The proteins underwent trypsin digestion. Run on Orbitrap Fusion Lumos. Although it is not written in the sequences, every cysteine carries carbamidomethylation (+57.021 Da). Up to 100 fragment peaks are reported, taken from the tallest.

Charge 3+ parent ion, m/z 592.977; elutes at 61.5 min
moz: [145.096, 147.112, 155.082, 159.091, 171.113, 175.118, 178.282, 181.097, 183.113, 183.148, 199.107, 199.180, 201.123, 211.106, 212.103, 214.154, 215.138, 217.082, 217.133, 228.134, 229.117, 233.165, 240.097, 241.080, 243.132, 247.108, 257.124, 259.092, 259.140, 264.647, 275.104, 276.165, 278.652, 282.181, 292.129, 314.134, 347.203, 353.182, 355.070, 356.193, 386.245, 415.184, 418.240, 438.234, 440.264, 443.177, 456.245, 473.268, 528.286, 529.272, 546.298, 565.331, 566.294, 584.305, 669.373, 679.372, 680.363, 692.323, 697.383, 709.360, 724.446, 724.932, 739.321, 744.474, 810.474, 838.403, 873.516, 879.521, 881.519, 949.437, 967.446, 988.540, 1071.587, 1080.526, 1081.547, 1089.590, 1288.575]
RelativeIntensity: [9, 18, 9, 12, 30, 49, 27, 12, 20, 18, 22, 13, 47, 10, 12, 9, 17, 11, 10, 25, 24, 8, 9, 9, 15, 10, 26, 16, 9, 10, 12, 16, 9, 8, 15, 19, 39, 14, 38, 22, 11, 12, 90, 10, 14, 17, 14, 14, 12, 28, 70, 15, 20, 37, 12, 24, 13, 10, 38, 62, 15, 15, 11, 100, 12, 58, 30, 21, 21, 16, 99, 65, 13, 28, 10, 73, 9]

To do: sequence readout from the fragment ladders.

In neutral form, the 3+ precursor at m/z 592.977 has a mass of 1775.909 Da.

y ladder from the C-terminus, baseline water + proton = 19.018:
y1 175.118: +156.100 = R
y2 276.165: +101.047 = T
y3 347.203: +71.038 = A
y4 418.240: +71.037 = A
y5 546.298: +128.058 = Q
y6 709.360: +163.062 = Y
y7 838.403: +129.043 = E
y8 967.446: +129.043 = E
y9 1080.526: +113.080 = L/I
Interval from the last y ion to the full peptide (MH+): 696.39 = a gap, left open

Reading the b ions from the N-terminus, with a proton (1.007) as the start:
b2 228.134: +227.127 = a gap consistent with A + R, or L/I + N, or Q + V
b4 456.245: +228.111 = a gap consistent with D + L/I, or E + V, or M + P
b5 584.305: +128.060 = Q
b6 697.383: +113.078 = L/I
b7 810.474: +113.091 = L/I

These steps get as far as {227.127}{228.111}QLLEEYQAATR, leaving the gaps open. Any L could be I.

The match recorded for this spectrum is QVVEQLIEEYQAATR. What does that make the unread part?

Gap 227.127 -> QV (227.127)
Gap 228.111 -> VE (228.111)
Peptide mass: 1775.905 Da (calculated).

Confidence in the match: 99%
Peak assignments: y8 at 967.446 | y4 at 418.240 | y5 at 546.298 | y6 at 709.360 | y7 at 838.403 | y1 at 175.118 | internal VE-CO at 201.123 | y3 at 347.203 | b6 at 697.383 | b5 at 584.305 | y9 at 1080.526 | y5-NH3 at 529.272 | b2 at 228.134 | b6-H2O at 679.372 | internal VE at 229.117 | b5-H2O at 566.294 | internal IE-CO at 215.138 | internal EE at 259.092 | y8-H2O at 949.437 | y2 at 276.165 | internal IE at 243.132 | internal YQ at 292.129 | b4 at 456.245 | b6-NH3 at 680.363 | y5-H2O at 528.286 | b7 at 810.474 | b4-H2O at 438.234 | b2-NH3 at 211.106 | y5-H2O 2+ at 264.647 | internal EE-H2O at 241.080 | y2-NH3 at 259.140